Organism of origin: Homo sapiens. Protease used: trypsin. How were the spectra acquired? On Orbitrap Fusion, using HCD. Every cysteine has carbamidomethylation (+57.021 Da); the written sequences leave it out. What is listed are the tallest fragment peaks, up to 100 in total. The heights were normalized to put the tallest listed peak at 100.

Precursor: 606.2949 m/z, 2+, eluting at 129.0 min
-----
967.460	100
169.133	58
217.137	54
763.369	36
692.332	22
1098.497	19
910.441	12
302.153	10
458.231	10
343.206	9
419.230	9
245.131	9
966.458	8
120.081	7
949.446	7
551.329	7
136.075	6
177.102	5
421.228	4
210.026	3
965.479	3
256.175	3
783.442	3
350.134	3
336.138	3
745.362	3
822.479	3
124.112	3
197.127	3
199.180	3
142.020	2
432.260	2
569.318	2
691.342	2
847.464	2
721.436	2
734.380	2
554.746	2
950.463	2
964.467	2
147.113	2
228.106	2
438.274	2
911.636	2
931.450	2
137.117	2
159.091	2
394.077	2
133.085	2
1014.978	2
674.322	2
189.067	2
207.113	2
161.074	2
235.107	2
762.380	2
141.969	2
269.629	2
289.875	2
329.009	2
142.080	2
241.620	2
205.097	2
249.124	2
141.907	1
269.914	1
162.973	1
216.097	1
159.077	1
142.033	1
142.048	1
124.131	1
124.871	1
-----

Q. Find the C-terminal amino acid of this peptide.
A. The residue is lysine (K).

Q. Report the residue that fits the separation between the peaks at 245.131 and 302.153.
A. The gap is 57.022, which matches glycine (G), residue mass 57.021.

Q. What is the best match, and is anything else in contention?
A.
#1 LMGFASFDSTK(+8.01) (0.99)

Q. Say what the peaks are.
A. 120.081 -> imm F; 137.117 -> y1-H2O; 159.077 -> internal AS; 161.074 -> internal MG-CO; 177.102 -> internal GF-CO; 189.067 -> internal MG; 205.097 -> internal GF; 207.113 -> internal SF-CO; 217.137 -> a2; 235.107 -> internal SF; 245.131 -> b2; 256.175 -> y2; 302.153 -> b3; 336.138 -> internal MGF; 343.206 -> y3; 350.134 -> internal SFD; 458.231 -> y4; 674.322 -> y6-H2O; 692.332 -> y6; 745.362 -> y7-H2O; 763.369 -> y7; 910.441 -> y8; 949.446 -> y9-H2O; 967.460 -> y9; 1098.497 -> y10

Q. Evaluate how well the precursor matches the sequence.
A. The deviation from the calculated m/z of 606.2965 is -2.6 ppm.

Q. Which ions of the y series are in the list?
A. y2, y3, y4, y6, y7, y8, y9 and y10.